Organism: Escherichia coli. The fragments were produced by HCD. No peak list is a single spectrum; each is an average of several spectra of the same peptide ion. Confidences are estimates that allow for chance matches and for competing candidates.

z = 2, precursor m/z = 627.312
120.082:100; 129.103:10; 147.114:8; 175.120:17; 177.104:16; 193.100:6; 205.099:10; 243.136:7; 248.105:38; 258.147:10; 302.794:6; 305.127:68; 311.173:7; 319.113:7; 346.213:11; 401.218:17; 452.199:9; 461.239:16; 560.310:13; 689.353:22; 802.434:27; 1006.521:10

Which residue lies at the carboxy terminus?
Lysine, K.

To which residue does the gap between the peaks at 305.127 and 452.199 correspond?
The spacing of 147.072 matches phenylalanine (F), whose residue mass is 147.068.

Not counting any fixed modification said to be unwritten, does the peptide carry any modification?
Yes, this peptide has carbamylation on the N-terminus.

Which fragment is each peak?
imm. F = 120.082, y1-H2O = 129.103, y1 = 147.114, internal FG-CO = 177.104, internal FG = 205.099, internal LE = 243.136, b2 = 248.105, y2-NH3 = 258.147, b3 = 305.127, y3 = 346.213, b4 = 452.199, y4 = 461.239, y5 = 560.310, y6 = 689.353, y7 = 802.434, y9 = 1006.521

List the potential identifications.
(carb)-GFGFLEVDAQK
Estimated confidence: 0.99

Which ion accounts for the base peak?
m/z 120.082: imm. F, the immonium ion of phenylalanine.

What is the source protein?
Exoribonuclease 2 (rnb, P30850), residues 32 to 42.